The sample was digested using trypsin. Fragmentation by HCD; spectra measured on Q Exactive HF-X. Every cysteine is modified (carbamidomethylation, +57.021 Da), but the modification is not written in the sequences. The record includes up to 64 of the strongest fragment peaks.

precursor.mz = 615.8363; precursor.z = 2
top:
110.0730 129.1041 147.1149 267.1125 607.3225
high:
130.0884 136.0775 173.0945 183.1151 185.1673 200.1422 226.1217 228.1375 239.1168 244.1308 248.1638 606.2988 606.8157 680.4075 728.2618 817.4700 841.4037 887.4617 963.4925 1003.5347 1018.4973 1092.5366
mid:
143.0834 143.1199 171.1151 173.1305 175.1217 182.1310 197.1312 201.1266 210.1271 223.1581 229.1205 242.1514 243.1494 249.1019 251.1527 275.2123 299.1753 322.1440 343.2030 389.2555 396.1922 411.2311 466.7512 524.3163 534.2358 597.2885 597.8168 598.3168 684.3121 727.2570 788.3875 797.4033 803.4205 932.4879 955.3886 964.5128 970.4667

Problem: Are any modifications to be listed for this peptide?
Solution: Yes, this peptide has deamidation on N4.

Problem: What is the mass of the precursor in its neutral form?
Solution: Computed: 1229.658 Da. Method: (m/z − 1.00728) × 2.

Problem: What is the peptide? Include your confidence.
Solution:
* QVAN[+0.9840]HGVLYTK 99%

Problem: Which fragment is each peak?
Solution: y1 (147.1149), y2 (248.1638), y3 (411.2311), y4 (524.3163), y6 (680.4075), y7 (817.4700), y8 (932.4879), y8 2+ (466.7512), y9 (1003.5347), b2 (228.1375), b3 (299.1753), y1-H2O (129.1041), y1-NH3 (130.0884), b2-H2O (210.1271), b4-H2O (396.1922), b5-NH3 (534.2358), b8-NH3 (803.4205), a2 (200.1422), precursor-NH3 2+ (607.3225), int(VA-CO) (143.1199), int(VA) (171.1151), imm. H (110.0730), imm. Y (136.0775)

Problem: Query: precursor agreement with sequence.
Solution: That is an error of +14.3 ppm, since the calculated m/z is 615.8275.

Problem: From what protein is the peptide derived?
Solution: DNA starvation/stationary phase protection protein (MX635_09865, A0AAW8RF10, Carnobacterium divergens), residues 15 to 25 (shared; other genes: 1).

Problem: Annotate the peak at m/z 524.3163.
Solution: The peak at m/z 524.3163 belongs to y4, i.e. the last 4 residues (LYTK), charge 1+.